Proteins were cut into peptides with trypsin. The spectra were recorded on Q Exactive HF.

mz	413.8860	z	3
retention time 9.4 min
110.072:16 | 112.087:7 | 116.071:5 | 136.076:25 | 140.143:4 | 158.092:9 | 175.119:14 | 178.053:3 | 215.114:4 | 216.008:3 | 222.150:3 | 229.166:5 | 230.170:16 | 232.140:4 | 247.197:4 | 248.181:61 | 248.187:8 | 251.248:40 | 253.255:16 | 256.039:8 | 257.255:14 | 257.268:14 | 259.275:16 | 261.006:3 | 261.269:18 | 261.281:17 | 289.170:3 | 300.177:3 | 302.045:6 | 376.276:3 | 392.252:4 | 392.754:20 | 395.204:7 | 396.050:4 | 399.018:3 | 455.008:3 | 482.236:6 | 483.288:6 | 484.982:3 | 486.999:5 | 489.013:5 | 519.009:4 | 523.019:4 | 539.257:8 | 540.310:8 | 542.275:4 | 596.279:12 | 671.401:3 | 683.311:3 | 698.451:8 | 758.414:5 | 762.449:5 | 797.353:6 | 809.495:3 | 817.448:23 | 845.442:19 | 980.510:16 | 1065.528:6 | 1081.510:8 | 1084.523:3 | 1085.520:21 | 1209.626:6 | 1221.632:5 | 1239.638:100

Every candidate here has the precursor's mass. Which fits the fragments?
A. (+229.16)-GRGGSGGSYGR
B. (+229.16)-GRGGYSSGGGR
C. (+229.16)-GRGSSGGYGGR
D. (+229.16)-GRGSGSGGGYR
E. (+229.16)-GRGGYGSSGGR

A; (+229.16)-GRGGSGGSYGR.

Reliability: 99%
Explained peaks:
* 112.09 = R-NH3 immonium
* 136.08 = Y immonium
* 158.09 = y1-NH3
* 175.12 = y1
* 215.11 = y2-NH3
* 222.15 = b2++
* 230.17 = whole tag
* 232.14 = y2
* 395.20 = y3
* 482.24 = y4
* 483.29 = b3-NH3
* 539.26 = y5
* 540.31 = b4-NH3
* 596.28 = y6
* 683.31 = y7
* 758.41 = b7
* 797.35 = y9
* 817.45 = a8
* 845.44 = b8
* 1065.53 = b10
* 1239.64 = precursor